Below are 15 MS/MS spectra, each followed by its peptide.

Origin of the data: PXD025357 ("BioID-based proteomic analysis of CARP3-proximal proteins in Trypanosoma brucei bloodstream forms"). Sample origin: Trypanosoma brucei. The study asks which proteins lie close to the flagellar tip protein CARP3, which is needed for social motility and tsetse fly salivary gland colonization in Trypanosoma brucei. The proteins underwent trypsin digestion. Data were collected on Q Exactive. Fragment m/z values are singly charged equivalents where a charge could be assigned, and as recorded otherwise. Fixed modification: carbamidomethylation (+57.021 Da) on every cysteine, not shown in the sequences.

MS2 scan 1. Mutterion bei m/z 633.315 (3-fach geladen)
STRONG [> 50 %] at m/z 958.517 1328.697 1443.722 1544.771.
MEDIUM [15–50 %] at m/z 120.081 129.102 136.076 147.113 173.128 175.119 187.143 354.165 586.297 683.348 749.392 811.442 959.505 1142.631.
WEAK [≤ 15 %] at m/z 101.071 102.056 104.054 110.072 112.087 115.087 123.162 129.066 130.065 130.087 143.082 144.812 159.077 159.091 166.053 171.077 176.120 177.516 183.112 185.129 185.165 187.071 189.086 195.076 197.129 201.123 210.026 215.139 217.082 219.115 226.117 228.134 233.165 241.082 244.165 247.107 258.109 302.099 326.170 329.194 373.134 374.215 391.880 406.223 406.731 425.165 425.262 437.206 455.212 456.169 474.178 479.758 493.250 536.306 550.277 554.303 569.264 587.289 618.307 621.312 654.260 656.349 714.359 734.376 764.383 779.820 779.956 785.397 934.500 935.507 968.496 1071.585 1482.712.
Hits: {"(pyro)-QELTDGEAIFKEEIHR": 0.99}
Formula: C83H128N22O29; Bonds covered: 12 of 15; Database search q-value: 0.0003
Annotated peaks:
ion	m/z
immonium Q	101.071
immonium E	102.056
immonium H	110.072
immonium R-NH3	112.087
immonium F	120.081
internal GE-CO	159.077
y1+	175.119
internal AI	185.129
internal GE	187.071
internal LT-CO	187.143
internal TD-CO	189.086
internal LT-H2O	197.129
internal LT	215.139
internal TD	217.082
b2+	241.082
internal GEA	258.109
internal DGE	302.099
a3+	326.170
b3+	354.165
internal DGEA	373.134
y6++	406.223
y3+	425.262
b4-H2O+	437.206
b4+	455.212
y7++	479.758
y8++	536.306
y4+	554.303
y5+	683.348
y13-NH3++	764.383
y6+	811.442
y7+	958.517
y8+	1071.585
y9+	1142.631
y11+	1328.697
y12+	1443.722
y13+	1544.771

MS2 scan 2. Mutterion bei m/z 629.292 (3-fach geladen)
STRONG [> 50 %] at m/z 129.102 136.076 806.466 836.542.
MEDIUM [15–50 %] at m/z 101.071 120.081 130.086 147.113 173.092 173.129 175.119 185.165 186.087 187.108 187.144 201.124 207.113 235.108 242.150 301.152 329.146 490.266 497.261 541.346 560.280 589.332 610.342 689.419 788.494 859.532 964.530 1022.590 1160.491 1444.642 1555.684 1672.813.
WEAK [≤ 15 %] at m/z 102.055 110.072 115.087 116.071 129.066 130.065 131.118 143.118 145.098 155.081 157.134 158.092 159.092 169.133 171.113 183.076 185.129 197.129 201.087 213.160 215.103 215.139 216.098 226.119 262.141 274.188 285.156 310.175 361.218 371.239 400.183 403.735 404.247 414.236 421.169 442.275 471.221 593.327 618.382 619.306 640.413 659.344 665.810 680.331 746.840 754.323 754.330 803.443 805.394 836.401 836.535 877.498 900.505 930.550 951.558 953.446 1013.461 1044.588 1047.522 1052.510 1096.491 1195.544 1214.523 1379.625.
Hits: {"EALQNAVM(ox)FDKETMDK": 0.90}
Formula: C79H128N20O29S2; Bonds covered: 7 of 15; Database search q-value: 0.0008
Annotated peaks:
ion	m/z
immonium Q	101.071
a1+	102.055
immonium F	120.081
y1-H2O+	129.102
y1-NH3+	130.086
y1+	147.113
a2+	173.092
b2-H2O+	183.076
b2+	201.087
y2+	262.141
y11++	665.810
y8+	1013.461
y9-CH4SO+	1096.491
y9+	1160.491
y12+	1444.642
y13-NH3+	1555.684

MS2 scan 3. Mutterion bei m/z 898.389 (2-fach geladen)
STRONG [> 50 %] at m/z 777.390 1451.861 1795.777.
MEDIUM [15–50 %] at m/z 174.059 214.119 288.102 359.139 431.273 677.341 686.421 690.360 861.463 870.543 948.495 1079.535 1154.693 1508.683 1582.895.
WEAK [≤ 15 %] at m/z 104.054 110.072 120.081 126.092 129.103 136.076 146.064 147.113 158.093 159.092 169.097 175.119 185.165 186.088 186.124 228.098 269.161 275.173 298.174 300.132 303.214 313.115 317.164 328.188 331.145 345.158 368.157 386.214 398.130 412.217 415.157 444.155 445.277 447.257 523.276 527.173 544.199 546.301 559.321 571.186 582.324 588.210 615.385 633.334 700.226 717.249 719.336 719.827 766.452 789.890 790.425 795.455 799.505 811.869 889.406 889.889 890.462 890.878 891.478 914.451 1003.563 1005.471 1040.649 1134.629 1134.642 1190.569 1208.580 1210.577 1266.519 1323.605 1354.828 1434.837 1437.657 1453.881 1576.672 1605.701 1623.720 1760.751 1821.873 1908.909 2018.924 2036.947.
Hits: {"(ac)-MNANDEMSALMDQKR": 0.99}
Formula: C70H118N22O27S3; Bonds covered: 14 of 14; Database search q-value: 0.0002
Annotated peaks:
ion	m/z
immonium M	104.054
a1+	146.064
y1-NH3+	158.093
b1+	174.059
y1+	175.119
b2+	288.102
internal NAN	300.132
y2+	303.214
a3+	331.145
b3+	359.139
internal NAND	415.157
y3+	431.273
y4+	546.301
b5-NH3+	571.186
b5+	588.210
y5+	677.341
b6-NH3+	700.226
b6+	717.249
y6+	790.425
y14++	811.869
y7+	861.463
precursor-NH3++	889.889
y8+	948.495
y9+	1079.535
y10-H2O+	1190.569
y10+	1208.580
y11+	1323.605
y12+	1437.657
y13+	1508.683
y14-NH3+	1605.701
precursor+	1795.777

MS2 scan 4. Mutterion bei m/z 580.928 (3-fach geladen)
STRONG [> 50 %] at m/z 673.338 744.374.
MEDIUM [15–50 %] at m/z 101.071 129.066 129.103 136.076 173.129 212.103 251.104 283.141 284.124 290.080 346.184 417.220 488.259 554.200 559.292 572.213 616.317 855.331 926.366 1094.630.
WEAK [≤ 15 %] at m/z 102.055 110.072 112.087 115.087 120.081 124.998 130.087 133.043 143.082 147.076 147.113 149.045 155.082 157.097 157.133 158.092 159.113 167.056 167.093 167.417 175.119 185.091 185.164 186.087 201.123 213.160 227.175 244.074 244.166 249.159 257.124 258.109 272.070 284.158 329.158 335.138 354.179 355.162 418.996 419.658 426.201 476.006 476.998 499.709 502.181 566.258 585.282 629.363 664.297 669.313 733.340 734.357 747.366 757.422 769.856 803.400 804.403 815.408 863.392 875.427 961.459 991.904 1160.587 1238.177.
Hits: {"ECPNAPADAAAGGAAAGGGR": 0.99}
Formula: C68H109N25O27S; Bonds covered: 12 of 19; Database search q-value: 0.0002
Annotated peaks:
ion	m/z
internal AG-CO	101.071
a1+	102.055
immonium R-NH3	112.087
internal AA-CO	115.087
internal AG	129.066
immonium C(cam)	133.043
internal AA	143.082
y1-NH3+	158.092
y1+	175.119
internal NA	186.087
internal PN	212.103
internal AAGG	257.124
internal ADA	258.109
b2-H2O+	272.070
internal PNA	283.141
internal PAD	284.124
b2+	290.080
y4-NH3+	329.158
y4+	346.184
internal NAPA	354.179
internal APAD	355.162
y5+	417.220
internal PADAA	426.201
y6+	488.259
b5-H2O+	554.200
y7+	559.292
internal PNAPAD	566.258
b5+	572.213
y15++	585.282
y8+	616.317
y17-NH3++	669.313
y9+	673.338
y10+	744.374
y11+	815.408
b8+	855.331
b9+	926.366

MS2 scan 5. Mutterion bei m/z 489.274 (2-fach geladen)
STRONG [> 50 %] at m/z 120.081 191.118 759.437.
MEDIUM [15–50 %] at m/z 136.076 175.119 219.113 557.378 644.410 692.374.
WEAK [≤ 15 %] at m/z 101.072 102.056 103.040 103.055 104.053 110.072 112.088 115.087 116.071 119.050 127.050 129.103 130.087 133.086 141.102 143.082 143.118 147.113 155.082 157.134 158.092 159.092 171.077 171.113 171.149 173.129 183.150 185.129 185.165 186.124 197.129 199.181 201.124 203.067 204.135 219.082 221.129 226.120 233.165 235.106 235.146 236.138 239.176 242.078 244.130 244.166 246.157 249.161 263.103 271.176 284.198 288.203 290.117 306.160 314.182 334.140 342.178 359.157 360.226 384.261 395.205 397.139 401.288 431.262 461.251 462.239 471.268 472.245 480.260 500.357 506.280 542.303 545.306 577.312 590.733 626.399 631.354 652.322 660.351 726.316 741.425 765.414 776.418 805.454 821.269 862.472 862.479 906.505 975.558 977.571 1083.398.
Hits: {"AFDSGVLLR": 0.99}
Formula: C44H72N12O13; Bonds covered: 8 of 8; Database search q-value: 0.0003
Annotated peaks:
ion	m/z
immonium R-NH3	112.088
immonium F	120.081
y1-NH3+	158.092
y1+	175.119
a2+	191.118
internal DS	203.067
b2+	219.113
internal SGV-H2O	226.120
internal FD-CO	235.106
internal SGV	244.130
internal FD	263.103
y2-NH3+	271.176
y2+	288.203
b3+	334.140
internal DSGV	359.157
y3-NH3+	384.261
y3+	401.288
y4+	500.357
y5+	557.378
y6-H2O+	626.399
y6+	644.410
y7-H2O+	741.425
y7+	759.437
y8+	906.505

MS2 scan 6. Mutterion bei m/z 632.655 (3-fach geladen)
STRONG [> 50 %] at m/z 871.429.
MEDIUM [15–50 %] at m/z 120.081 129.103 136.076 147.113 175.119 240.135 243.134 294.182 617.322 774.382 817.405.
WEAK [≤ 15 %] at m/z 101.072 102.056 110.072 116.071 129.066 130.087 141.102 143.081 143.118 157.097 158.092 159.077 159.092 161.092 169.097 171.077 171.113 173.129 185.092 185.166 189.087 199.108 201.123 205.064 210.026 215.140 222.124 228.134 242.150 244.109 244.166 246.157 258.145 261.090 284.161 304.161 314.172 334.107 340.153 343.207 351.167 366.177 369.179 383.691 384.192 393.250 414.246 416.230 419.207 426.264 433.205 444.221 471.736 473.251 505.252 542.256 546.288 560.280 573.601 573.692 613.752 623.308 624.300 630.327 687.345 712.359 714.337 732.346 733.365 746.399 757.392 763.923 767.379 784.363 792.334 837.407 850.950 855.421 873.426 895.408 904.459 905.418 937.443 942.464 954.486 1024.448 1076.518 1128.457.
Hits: {"LEAPGTQSAVAPSGSEAPAR": 0.99}
Formula: C79H130N24O30; Bonds covered: 12 of 19; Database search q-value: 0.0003
Annotated peaks:
ion	m/z
immonium Q	101.072
immonium E	102.056
y1-NH3+	158.092
y1+	175.119
a2+	215.140
internal APA	240.135
internal AVA	242.150
b2+	243.134
y2+	246.157
internal SAV	258.145
b3+	314.172
y3+	343.207
internal EAPA	369.179
y4+	414.246
y10++	471.736
internal PGTQSA	542.256
y6+	630.327
y7+	687.345
y8+	774.382
b9-H2O+	837.407
b9+	855.421
y9+	871.429
y10+	942.464
b10+	954.486

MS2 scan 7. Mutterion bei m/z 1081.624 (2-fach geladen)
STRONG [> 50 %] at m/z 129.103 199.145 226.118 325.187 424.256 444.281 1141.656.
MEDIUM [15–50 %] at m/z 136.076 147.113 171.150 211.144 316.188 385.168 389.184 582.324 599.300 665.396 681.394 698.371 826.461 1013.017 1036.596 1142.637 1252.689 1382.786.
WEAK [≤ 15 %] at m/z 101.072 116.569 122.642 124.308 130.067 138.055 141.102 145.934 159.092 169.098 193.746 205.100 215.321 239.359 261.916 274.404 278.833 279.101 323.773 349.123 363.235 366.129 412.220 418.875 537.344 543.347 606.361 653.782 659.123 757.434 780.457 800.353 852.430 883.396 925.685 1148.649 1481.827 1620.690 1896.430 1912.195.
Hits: {"VVASPQVVLQPSTVVDVKPIS": 0.90}
Formula: C98H168N24O30; Bonds covered: 9 of 20; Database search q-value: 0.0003
Annotated peaks:
ion	m/z
immonium Q	101.072
a2+	171.150
b2+	199.145
y3+	316.188
internal PQV	325.187
internal SPQV	412.220
internal PQVV	424.256
y4+	444.281
y5+	543.347
b6+	582.324
internal PSTVVD	599.300
internal PQVVLQ	665.396
b7+	681.394
y7+	757.434
b8+	780.457
y11+	1141.656
y12-NH3+	1252.689
y13+	1382.786

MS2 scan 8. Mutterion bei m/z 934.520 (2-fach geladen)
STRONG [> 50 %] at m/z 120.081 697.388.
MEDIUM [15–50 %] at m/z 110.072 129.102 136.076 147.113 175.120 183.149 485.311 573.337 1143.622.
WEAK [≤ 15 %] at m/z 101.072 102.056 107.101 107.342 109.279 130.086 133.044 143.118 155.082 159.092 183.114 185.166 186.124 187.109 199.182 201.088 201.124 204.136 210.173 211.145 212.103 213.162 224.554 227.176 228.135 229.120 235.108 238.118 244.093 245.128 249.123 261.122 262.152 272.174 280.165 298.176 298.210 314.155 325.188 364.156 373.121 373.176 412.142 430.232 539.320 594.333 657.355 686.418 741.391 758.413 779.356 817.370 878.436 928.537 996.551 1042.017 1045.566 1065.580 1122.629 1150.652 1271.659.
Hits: {"VSPLSLQFWLPDGPALK": 0.90}
Formula: C90H138N20O23; Bonds covered: 6 of 16; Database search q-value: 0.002
Annotated peaks:
ion	m/z
immonium Q	101.072
immonium F	120.081
y1-H2O+	129.102
y1-NH3+	130.086
y1+	147.113
immonium W	159.092
b2+	187.109
internal SPL-H2O	280.165
internal SPL	298.176
y5+	485.311
internal PLSLQ	539.320
y7+	697.388
y9+	996.551
y10+	1143.622

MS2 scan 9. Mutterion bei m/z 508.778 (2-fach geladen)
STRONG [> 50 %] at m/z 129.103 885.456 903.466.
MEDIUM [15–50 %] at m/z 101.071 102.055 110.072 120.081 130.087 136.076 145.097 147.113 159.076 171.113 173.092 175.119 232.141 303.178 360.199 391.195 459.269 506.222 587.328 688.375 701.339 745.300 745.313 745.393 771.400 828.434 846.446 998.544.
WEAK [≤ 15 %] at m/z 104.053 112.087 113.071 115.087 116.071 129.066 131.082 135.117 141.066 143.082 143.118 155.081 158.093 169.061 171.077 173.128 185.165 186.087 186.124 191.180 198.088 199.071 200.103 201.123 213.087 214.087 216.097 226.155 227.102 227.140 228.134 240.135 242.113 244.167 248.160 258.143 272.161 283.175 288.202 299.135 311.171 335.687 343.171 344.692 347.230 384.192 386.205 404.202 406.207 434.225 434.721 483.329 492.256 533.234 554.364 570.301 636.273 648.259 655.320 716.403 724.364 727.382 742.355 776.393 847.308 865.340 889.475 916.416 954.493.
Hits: {"IGTGTQVQGR": 0.99}
Formula: C41H73N15O15; Bonds covered: 9 of 9; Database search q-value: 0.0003
Annotated peaks:
ion	m/z
immonium Q	101.071
immonium R-NH3	112.087
internal GT-CO	131.082
internal GT-H2O	141.066
a2+	143.118
y1-NH3+	158.093
internal GT	159.076
b2+	171.113
y1+	175.119
internal QG	186.087
internal GTG-H2O	198.088
internal GTG	216.097
internal QV	228.134
y2+	232.141
a3+	244.167
b3+	272.161
b4-H2O+	311.171
y6-H2O++	335.687
y3-NH3+	343.171
y6++	344.692
y3+	360.199
internal GTQV	386.205
y4+	459.269
y5-NH3+	570.301
y5+	587.328
y6+	688.375
y7-H2O+	727.382
y7+	745.393
y8-H2O+	828.434
y8+	846.446
y9-H2O+	885.456
y9+	903.466

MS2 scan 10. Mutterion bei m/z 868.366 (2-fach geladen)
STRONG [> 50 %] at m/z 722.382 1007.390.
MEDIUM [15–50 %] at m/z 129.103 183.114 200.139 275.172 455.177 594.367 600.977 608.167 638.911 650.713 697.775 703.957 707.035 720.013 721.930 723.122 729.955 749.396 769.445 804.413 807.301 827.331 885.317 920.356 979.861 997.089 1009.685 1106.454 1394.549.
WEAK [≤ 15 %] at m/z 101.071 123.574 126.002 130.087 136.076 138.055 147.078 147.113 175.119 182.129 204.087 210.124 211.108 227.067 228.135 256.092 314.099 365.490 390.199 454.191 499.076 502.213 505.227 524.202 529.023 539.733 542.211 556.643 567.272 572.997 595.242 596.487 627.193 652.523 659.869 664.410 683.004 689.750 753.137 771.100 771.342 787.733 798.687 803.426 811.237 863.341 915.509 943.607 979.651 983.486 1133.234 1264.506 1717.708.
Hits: {"QVEDSAVSGGADDDDGAK": 0.99}
Formula: C67H106N20O34; Bonds covered: 9 of 17; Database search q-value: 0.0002
Annotated peaks:
ion	m/z
a1+	101.071
y1-H2O+	129.103
y1-NH3+	130.087
y1+	147.113
a2+	200.139
b2-H2O+	210.124
b2-NH3+	211.108
b2+	228.135
y3+	275.172
y4+	390.199
b4-H2O+	454.191
b4-NH3+	455.177
y5+	505.227
b5-NH3+	542.211
y9+	863.341
y10+	920.356
y11+	1007.390
y12+	1106.454

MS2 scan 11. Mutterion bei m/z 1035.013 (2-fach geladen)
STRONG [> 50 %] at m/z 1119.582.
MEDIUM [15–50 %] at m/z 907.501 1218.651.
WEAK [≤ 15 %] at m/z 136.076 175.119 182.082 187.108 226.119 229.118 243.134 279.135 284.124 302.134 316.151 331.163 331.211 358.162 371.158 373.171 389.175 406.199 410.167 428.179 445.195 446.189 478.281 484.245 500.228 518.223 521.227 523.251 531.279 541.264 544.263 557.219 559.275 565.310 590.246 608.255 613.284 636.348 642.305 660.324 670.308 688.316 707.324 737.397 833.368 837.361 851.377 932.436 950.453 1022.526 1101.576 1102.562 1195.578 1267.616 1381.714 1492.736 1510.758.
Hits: {"GSVSDIEYVPDGLTASFGVR": 0.99}
Formula: C91H141N23O32; Bonds covered: 14 of 19; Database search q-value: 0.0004
Annotated peaks:
ion	m/z
immonium Y	136.076
y1+	175.119
internal SV	187.108
b3-H2O+	226.119
internal DI	229.118
internal IE	243.134
internal VSD-H2O	284.124
internal VSD	302.134
internal SDI	316.151
b4+	331.163
y3+	331.211
internal DIE	358.162
internal IEY	406.199
b5-H2O+	428.179
internal SDIE	445.195
b5+	446.189
y4+	478.281
internal DIEY	521.227
a6+	531.279
b6-H2O+	541.264
b6+	559.275
y5+	565.310
y6+	636.348
a7+	660.324
b7-H2O+	670.308
b7+	688.316
y7+	737.397
b8-H2O+	833.368
b8+	851.377
y9+	907.501
b9-H2O+	932.436
b9+	950.453
y10+	1022.526
y11-H2O+	1101.576
y11-NH3+	1102.562
y11+	1119.582
y12+	1218.651
y13+	1381.714
y14-H2O+	1492.736
y14+	1510.758

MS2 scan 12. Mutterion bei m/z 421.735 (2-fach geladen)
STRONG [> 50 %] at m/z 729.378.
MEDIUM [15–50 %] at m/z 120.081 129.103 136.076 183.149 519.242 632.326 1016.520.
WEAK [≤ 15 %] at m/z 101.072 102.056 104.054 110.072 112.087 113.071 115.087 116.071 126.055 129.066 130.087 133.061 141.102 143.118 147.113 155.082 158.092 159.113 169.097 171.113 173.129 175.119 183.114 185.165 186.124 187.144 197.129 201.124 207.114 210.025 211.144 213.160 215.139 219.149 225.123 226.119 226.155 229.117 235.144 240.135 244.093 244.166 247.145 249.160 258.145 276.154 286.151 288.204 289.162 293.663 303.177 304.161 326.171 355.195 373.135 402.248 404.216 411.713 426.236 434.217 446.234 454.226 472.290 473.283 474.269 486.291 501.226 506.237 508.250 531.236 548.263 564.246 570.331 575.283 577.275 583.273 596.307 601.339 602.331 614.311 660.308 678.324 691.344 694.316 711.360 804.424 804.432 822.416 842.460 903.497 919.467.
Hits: {"LPIDGAEK": 0.99}
Formula: C37H63N9O13; Bonds covered: 6 of 7; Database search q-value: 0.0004
Annotated peaks:
ion	m/z
internal GA-CO	101.072
immonium E	102.056
internal GA	129.066
y1-H2O+	129.103
y1-NH3+	130.087
y1+	147.113
a2+	183.149
internal ID-CO	201.124
b2+	211.144
internal ID	229.117
internal DGA	244.093
y2-H2O+	258.145
y2+	276.154
internal PID	326.171
internal DGAE	373.135
y4+	404.216
y5-H2O+	501.226
y5+	519.242
internal PIDGAE	583.273
y6-H2O+	614.311
y6+	632.326
y7+	729.378
precursor+	842.460

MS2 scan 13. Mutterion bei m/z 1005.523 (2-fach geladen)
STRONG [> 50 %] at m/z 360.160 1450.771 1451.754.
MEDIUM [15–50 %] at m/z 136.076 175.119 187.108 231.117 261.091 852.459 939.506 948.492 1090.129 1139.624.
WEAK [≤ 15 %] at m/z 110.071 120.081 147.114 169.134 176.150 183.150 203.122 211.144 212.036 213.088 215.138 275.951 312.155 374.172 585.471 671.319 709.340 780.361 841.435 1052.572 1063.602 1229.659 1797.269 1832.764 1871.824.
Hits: {"VMELSPDVSISGVFQFVR": 0.90}
Formula: C91H144N22O27S; Bonds covered: 6 of 17; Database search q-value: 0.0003
Annotated peaks:
ion	m/z
immonium F	120.081
y1+	175.119
internal VS	187.108
a2+	203.122
internal PD	213.088
b2+	231.117
internal ME	261.091
internal PDV	312.155
b3+	360.160
internal MEL	374.172
y8+	939.506
y10+	1139.624
y13+	1450.771

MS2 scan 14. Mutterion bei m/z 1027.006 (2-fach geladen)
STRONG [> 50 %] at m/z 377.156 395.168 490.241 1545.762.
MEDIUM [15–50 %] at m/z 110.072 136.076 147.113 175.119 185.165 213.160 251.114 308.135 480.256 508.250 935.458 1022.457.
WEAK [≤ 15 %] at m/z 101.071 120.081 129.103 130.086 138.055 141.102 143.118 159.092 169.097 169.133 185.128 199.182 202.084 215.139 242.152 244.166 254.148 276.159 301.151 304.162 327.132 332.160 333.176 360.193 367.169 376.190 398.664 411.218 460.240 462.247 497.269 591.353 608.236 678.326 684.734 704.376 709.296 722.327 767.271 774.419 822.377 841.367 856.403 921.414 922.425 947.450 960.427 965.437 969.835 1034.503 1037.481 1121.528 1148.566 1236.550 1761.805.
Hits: {"(ac)-AHGSIPVIDVGPLFCDGEK": 0.99}
Formula: C91H141N23O29S; Bonds covered: 13 of 18; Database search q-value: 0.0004
Annotated peaks:
ion	m/z
immonium H	110.072
immonium F	120.081
y1-H2O+	129.103
y1-NH3+	130.086
y1+	147.113
internal VI-CO	185.165
internal VI	213.160
b2+	251.114
internal VGP	254.148
y2+	276.159
b3+	308.135
y3+	333.176
b4-H2O+	377.156
b4+	395.168
a5+	480.256
b5-H2O+	490.241
b5+	508.250
y5+	608.236
b7+	704.376
y8+	965.437
y9+	1022.457
y10+	1121.528
y11+	1236.550
y14+	1545.762

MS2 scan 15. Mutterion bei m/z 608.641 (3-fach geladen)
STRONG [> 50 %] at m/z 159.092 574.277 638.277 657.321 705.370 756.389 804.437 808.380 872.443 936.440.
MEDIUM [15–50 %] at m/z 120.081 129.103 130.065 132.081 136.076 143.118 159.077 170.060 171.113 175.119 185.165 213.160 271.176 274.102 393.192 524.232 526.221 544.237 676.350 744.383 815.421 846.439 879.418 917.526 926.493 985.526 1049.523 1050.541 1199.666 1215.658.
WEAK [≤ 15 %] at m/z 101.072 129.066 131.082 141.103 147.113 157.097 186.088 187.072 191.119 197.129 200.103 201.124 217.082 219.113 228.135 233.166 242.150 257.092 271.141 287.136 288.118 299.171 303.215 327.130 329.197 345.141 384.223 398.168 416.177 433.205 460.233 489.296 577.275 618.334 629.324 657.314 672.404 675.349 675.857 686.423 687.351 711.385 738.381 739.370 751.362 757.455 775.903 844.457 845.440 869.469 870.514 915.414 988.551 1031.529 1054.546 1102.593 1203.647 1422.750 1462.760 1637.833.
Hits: {"WSEAFTNALVSEWRK": 0.99}
Formula: C84H122N22O24; Bonds covered: 14 of 14; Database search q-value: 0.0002
Annotated peaks:
ion	m/z
immonium F	120.081
y1-H2O+	129.103
y1+	147.113
immonium W	159.092
internal TNA	287.136
internal SEA	288.118
internal NAL	299.171
y2+	303.215
y3+	489.296
y4+	618.334
y11++	675.857
y5-H2O+	687.351
y5+	705.370
y12++	711.385
y13++	775.903
y6+	804.437
y7+	917.526
y8+	988.551
y9+	1102.593
y10+	1203.647
y14+	1637.833